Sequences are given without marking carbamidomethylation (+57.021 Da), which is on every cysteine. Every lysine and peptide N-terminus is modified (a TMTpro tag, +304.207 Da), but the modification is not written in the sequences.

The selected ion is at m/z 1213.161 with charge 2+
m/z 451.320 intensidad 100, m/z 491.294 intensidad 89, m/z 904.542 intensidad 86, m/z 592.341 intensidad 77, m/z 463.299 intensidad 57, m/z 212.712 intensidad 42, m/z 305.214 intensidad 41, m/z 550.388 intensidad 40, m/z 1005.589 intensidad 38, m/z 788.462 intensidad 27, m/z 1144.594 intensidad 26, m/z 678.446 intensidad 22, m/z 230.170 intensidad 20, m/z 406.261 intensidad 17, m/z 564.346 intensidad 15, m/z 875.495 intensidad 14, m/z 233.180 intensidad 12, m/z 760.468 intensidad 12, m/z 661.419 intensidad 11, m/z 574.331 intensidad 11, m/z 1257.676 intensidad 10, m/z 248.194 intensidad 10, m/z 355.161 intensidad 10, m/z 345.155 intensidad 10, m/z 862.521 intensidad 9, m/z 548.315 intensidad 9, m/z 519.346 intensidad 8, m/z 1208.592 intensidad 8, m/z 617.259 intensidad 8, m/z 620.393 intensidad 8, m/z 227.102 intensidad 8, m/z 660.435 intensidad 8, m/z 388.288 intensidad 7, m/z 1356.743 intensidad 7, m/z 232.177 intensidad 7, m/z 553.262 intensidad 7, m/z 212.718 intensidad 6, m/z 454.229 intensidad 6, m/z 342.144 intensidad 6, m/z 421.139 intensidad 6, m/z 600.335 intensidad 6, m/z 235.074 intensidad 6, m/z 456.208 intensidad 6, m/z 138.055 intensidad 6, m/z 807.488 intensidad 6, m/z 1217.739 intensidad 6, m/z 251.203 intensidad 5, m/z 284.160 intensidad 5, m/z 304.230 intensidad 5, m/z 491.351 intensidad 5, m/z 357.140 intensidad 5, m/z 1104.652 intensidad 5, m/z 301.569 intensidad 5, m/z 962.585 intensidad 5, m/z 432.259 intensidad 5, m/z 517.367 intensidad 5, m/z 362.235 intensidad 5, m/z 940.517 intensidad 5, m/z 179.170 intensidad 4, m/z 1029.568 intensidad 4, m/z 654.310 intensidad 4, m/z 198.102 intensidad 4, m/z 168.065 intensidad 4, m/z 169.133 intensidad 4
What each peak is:
ion	m/z
int. PE	227.102
int. SM(ox)	235.074
int. PVS	284.160
tag ion	305.214
int. PEQ	355.161
int. SM(ox)AD	421.139
y1+	451.320
int. PEQV	454.229
int. TPEQ	456.208
a1+	463.299
b1+	491.294
y2+	550.388
a2+	564.346
b2-H2O+	574.331
b2+	592.341
int. PVSM(ox)AD	617.259
y3-H2O+	660.435
y3-NH3+	661.419
y3+	678.446
a4+	760.468
b4+	788.462
y4+	807.488
b5+	875.495
y5+	904.542
y6+	1005.589
b7-CH4SO+	1029.568
y7+	1104.652
b8-CH4SO+	1144.594
b8+	1208.592
y8+	1217.739
b9-CH4SO+	1257.676
b10-CH4SO+	1356.743
Shortlist: {"WTPVSM(ox)ADLVTPEQVK": "90%"}
Mods: oxidation on M6; Molecular formula: C97[13C]14H179N21[15N]4O32S; Bond coverage: 12 of 15; From protein: Cyclin-G-associated kinase (Gak, P97874); Protein positions: 1243-1258; Measured neutral mass: 2424.307 Da; Residues the ladder does not order: P3-V4, M6-D8

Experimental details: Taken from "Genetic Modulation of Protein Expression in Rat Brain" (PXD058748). Origin (species): Rattus norvegicus. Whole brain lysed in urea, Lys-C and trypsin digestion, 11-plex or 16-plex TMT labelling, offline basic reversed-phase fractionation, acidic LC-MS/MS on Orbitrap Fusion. Conditions of this sample: material: whole brain. Proteolysis: trypsin. Spectra were recorded on Orbitrap Fusion using HCD fragmentation.